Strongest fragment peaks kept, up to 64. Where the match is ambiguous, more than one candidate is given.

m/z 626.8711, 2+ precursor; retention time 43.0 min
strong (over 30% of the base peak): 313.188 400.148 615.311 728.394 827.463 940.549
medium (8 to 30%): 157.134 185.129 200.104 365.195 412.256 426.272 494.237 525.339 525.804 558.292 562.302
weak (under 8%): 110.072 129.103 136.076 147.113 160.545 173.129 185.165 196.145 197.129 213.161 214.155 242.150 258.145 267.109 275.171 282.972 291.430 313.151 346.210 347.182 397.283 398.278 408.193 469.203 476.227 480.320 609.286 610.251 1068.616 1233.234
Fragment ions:
| m/z | ion |
|---|---|
| 147.113 | y1 |
| 275.171 | y2 |
| 346.210 | y3 |
| 558.292 | y5 |
| 615.311 | y6 |
| 728.394 | y7 |
| 827.463 | y8 |
| 940.549 | y9 |
| 1068.616 | y10 |
| 185.129 | b2 |
| 313.188 | b3 |
| 426.272 | b4 |
| 525.339 | b5 |
| 129.103 | y1-H2O |
| 258.145 | y2-NH3 |
| 525.804 | y10-H2O^2 |
| 157.134 | a2 |
| 398.278 | a4 |
| 185.165 | IV-CO internal |
| 200.104 | AQ internal |
| 213.161 | IV internal |
| 214.155 | QI-CO internal |
| 242.150 | QI internal |
| 412.256 | AQIV internal |
Call: IAQIVLGPDAQK - secure, 99%
Mods: none
Theoretical neutral mass: 1251.7187 Da
Mass error: +7.1 ppm
Intensity explained: 77%
Source protein: Protein FAM200C (FAM200C, Q8IZ13)
Measured neutral mass: 1251.728 Da
Order not shown by the fragments: I1-A2, P8-D9

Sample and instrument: The sample was prepared from Homo sapiens. How were the ions fragmented? By HCD.